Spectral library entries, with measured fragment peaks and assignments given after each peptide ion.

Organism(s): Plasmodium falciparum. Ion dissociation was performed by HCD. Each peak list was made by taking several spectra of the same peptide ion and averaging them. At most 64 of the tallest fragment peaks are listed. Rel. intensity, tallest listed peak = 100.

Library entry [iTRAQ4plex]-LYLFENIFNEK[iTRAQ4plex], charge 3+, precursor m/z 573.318
MZ = 102.055 | int = 18 | annotation = imm E
MZ = 104.053 | int = 9
MZ = 110.072 | int = 15
MZ = 123.117 | int = 12
MZ = 129.103 | int = 14
MZ = 136.076 | int = 60 | annotation = imm Y
MZ = 143.118 | int = 7
MZ = 145.109 | int = 22 | annotation = cleaved tag
MZ = 157.098 | int = 7
MZ = 159.092 | int = 8
MZ = 166.087 | int = 12
MZ = 173.129 | int = 7
MZ = 175.120 | int = 11
MZ = 183.150 | int = 10
MZ = 187.108 | int = 8
MZ = 200.140 | int = 7 | annotation = internal NI-CO
MZ = 201.124 | int = 12
MZ = 202.108 | int = 56
MZ = 207.113 | int = 9
MZ = 211.145 | int = 8
MZ = 226.083 | int = 13 | annotation = internal EN-H2O
MZ = 228.135 | int = 9 | annotation = internal NI
MZ = 228.183 | int = 9
MZ = 232.040 | int = 7
MZ = 233.166 | int = 9
MZ = 244.094 | int = 8 | annotation = internal EN
MZ = 258.194 | int = 12 | annotation = b1
MZ = 277.120 | int = 7 | annotation = internal FE
MZ = 282.146 | int = 12
MZ = 291.216 | int = 100 | annotation = y1
MZ = 319.250 | int = 15
MZ = 345.124 | int = 7
MZ = 362.693 | int = 9
MZ = 371.219 | int = 19
MZ = 372.222 | int = 33
MZ = 388.269 | int = 11
MZ = 395.230 | int = 7
MZ = 402.248 | int = 22 | annotation = y2-H2O
MZ = 404.301 | int = 16
MZ = 420.260 | int = 32 | annotation = y2
MZ = 421.259 | int = 34 | annotation = b2
MZ = 430.243 | int = 10
MZ = 438.285 | int = 26
MZ = 473.286 | int = 8
MZ = 485.323 | int = 11
MZ = 501.282 | int = 18
MZ = 506.349 | int = 17 | annotation = a3
MZ = 517.276 | int = 19 | annotation = y3-NH3
MZ = 517.384 | int = 7
MZ = 534.302 | int = 58 | annotation = y3
MZ = 534.344 | int = 69 | annotation = b3
MZ = 545.271 | int = 17
MZ = 551.372 | int = 7
MZ = 638.403 | int = 9
MZ = 653.418 | int = 8
MZ = 664.344 | int = 11 | annotation = y4-NH3
MZ = 680.365 | int = 8
MZ = 681.362 | int = 51
MZ = 681.423 | int = 11
MZ = 692.337 | int = 10
MZ = 719.357 | int = 7
MZ = 727.520 | int = 9
MZ = 810.452 | int = 45 | annotation = b5
MZ = 924.498 | int = 37 | annotation = b6
Probability: 99%

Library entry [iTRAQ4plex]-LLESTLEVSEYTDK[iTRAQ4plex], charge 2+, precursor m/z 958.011
MZ = 102.055 | int = 7 | annotation = imm E
MZ = 110.072 | int = 19
MZ = 129.103 | int = 7
MZ = 133.086 | int = 10
MZ = 136.076 | int = 32 | annotation = imm Y
MZ = 145.108 | int = 40 | annotation = cleaved tag
MZ = 145.114 | int = 9
MZ = 147.113 | int = 6
MZ = 173.129 | int = 8
MZ = 175.120 | int = 31
MZ = 183.114 | int = 6
MZ = 185.093 | int = 7
MZ = 201.124 | int = 21 | annotation = internal EV-CO
MZ = 215.140 | int = 10 | annotation = internal TL
MZ = 228.183 | int = 8
MZ = 229.119 | int = 9 | annotation = internal EV
MZ = 230.198 | int = 14 | annotation = a1
MZ = 243.135 | int = 6 | annotation = internal LE
MZ = 244.094 | int = 6
MZ = 258.194 | int = 26 | annotation = b1
MZ = 259.154 | int = 11
MZ = 279.099 | int = 15
MZ = 279.135 | int = 30
MZ = 288.156 | int = 7
MZ = 291.216 | int = 100 | annotation = y1
MZ = 298.141 | int = 11
MZ = 366.130 | int = 13
MZ = 366.166 | int = 8
MZ = 371.279 | int = 16 | annotation = b2
MZ = 403.232 | int = 7
MZ = 404.300 | int = 10
MZ = 406.242 | int = 15 | annotation = y2
MZ = 461.206 | int = 14
MZ = 470.236 | int = 11
MZ = 472.327 | int = 7 | annotation = a3
MZ = 479.216 | int = 7 | annotation = internal VSEY
MZ = 500.323 | int = 39 | annotation = b3
MZ = 505.258 | int = 7
MZ = 507.292 | int = 22 | annotation = y3
MZ = 569.344 | int = 11 | annotation = b4-H2O
MZ = 585.244 | int = 10
MZ = 587.355 | int = 17 | annotation = b4
MZ = 652.387 | int = 11
MZ = 670.353 | int = 19 | annotation = y4
MZ = 670.398 | int = 15 | annotation = b5-H2O
MZ = 688.402 | int = 13 | annotation = b5
MZ = 783.475 | int = 13 | annotation = b6-H2O
MZ = 799.324 | int = 9
MZ = 799.414 | int = 7
MZ = 801.491 | int = 6 | annotation = b6
MZ = 827.393 | int = 16
MZ = 845.402 | int = 22
MZ = 851.424 | int = 6
MZ = 871.530 | int = 7
MZ = 886.430 | int = 36 | annotation = y6
MZ = 930.531 | int = 26 | annotation = b7
MZ = 985.500 | int = 20 | annotation = y7
MZ = 986.489 | int = 6 | annotation = y7 M+1
MZ = 1029.598 | int = 7 | annotation = b8
MZ = 1114.543 | int = 16 | annotation = y8
MZ = 1115.592 | int = 9
MZ = 1227.629 | int = 10 | annotation = y9
MZ = 1328.673 | int = 7 | annotation = y10
MZ = 1415.705 | int = 10 | annotation = y11
Probability: 99%